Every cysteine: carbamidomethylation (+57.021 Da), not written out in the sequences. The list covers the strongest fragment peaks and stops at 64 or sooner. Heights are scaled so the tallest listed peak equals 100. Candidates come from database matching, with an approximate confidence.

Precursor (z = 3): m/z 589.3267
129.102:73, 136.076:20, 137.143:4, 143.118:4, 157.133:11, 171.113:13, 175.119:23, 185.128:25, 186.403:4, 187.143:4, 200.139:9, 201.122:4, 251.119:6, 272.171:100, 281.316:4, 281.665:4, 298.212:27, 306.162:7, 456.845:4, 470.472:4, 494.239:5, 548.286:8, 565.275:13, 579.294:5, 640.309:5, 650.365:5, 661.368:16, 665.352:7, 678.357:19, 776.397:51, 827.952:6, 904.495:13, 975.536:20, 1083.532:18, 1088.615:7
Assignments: 175.119 (y1+), 306.162 (y2+), 548.286 (y4+), 661.368 (y5+), 776.397 (y6+), 904.495 (y7+), 975.536 (y8+), 1088.615 (y9+), 171.113 (b2+), 494.239 (b5+), 565.275 (b6+), 678.357 (b7+), 143.118 (a2+), 650.365 (a7+), 298.212 (internal-AII)
Likeliest peptide: VADHAAIIAKDIIEMR (confident, 99%)
Modifications: none | Error: +1.5 ppm | Explained intensity: 42% | Bonds covered: 11 of 15 | From protein: Phosphate-specific transport system accessory protein PhoU (phoU3, A0A060HLI1) | Position in protein: 239-254 | Precursor neutral mass: 1764.958 Da | Residues the ladder does not order: V1-A2, D3-A5, I13-E14

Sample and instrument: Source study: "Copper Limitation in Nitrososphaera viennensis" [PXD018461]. The specimen is from Nitrososphaera viennensis EN76. Sample details: strain: EN76; material: cells; treatment: copper limitation (TETA chelator); time: 13 days; extract: TRIzol protein extract. Digestion enzyme: trypsin. The mass spectrometer used for acquisition was Q Exactive Plus. Processing: isotope clusters collapsed and converted to charge 1; other peaks left as measured.